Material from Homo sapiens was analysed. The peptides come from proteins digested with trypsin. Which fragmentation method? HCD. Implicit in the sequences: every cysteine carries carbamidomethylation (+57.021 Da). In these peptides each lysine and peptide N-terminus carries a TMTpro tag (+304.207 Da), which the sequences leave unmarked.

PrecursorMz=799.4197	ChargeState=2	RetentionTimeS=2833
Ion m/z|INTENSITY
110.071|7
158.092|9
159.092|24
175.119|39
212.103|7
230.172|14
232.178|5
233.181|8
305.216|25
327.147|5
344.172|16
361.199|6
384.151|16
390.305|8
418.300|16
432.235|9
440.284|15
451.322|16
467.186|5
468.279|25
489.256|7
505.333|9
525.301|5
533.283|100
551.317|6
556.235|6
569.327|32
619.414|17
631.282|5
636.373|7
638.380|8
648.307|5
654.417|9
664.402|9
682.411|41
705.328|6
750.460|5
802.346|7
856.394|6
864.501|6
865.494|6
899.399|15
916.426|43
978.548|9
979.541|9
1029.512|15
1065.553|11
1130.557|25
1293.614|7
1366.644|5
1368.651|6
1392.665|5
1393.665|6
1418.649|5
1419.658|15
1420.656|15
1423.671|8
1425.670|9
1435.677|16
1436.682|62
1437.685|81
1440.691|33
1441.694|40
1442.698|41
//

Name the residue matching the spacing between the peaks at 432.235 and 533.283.
They sit 101.048 apart, and that matches threonine (T) (residue mass 101.048).

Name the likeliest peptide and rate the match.
YTLPNGDTAWR
How sure: near certain

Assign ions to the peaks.
  175.119 y1
  361.199 y2
  432.235 y3
  533.283 y4
  648.307 y5
  705.328 y6
  916.426 y8
  1029.512 y9
  1130.557 y10
  468.279 b1
  569.327 b2
  682.411 b3
  1065.553 b7
  158.092 y1-NH3
  344.172 y2-NH3
  631.282 y5-NH3
  802.346 y7-NH3
  899.399 y8-NH3
  551.317 b2-H2O
  664.402 b3-H2O
  440.284 a1
  654.417 a3
  212.103 PN internal
  384.151 PNGD internal
  556.235 PNGDTA internal
  159.092 imm. W
  305.216 whole tag

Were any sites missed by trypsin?
The peptide contains none.